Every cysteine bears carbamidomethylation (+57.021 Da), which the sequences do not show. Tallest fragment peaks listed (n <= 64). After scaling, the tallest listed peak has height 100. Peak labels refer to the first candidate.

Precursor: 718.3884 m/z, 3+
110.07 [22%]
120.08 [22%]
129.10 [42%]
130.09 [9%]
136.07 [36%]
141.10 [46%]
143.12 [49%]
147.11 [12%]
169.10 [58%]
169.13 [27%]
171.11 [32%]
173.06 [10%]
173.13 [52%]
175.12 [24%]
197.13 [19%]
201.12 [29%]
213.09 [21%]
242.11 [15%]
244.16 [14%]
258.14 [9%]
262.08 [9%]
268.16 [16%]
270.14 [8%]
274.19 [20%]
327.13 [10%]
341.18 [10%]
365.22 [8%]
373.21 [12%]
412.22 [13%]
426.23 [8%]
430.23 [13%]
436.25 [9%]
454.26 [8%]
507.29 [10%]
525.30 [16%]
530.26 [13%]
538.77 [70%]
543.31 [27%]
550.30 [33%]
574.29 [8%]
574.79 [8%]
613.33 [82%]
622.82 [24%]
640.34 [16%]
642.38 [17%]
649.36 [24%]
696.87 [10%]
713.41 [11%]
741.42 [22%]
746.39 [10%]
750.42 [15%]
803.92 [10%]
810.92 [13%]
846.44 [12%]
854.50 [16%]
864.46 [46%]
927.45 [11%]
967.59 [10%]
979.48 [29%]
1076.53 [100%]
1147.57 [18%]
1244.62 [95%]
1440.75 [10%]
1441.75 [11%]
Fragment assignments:
- 175.12: y1
- 274.19: y2
- 550.30: y4
- 649.36: y5
- 750.42: y6
- 864.46: y7
- 979.48: y8
- 1076.53: y9
- 538.77: y9^2+
- 1147.57: y10
- 574.29: y10^2+
- 1244.62: y11
- 622.82: y11^2+
- 1440.75: y13
- 171.11: b2
- 258.14: b3
- 430.23: b5
- 543.31: b6
- 642.38: b7
- 713.41: b8
- 846.44: y7-H2O
- 530.26: y9-NH3^2+
- 341.18: b4-H2O
- 412.22: b5-H2O
- 525.30: b6-H2O
- 143.12: a2
- 141.10: int(AP-CO)
- 169.10: int(AP)
- 169.13: int(PV-CO)
- 173.13: int(TV-CO)
- 197.13: int(PV)
- 201.12: int(TV)
- 213.09: int(PD)
- 268.16: int(VAP)
- 327.13: int(PDN)
- 365.22: int(APVP)
- 373.21: int(STAL)
- 120.08: imm F
- 574.79: y10^2+ isotope
- 1441.75: y13 isotope
Interpretation: AVSTALVAPVPAPDNTVFEVR [99%]
Modified residues: none
Elemental formula: C97H157N25O30
Theoretical neutral mass: 2152.1528 Da
Matched intensity: 72%
Backbone bonds with an ion: 16 of 20
Precursor neutral mass: 2152.143 Da

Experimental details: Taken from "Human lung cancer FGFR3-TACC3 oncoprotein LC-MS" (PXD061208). The sample was sourced from Homo sapiens. Experimental condition: strain: A549; material: cell lysate immunoprecipitate; genotype: FGFR3 overexpression; extract: anti-FLAG immunoprecipitation. The digesting enzyme was trypsin. Spectra from Orbitrap Exploris 480, fragmentation method HCD.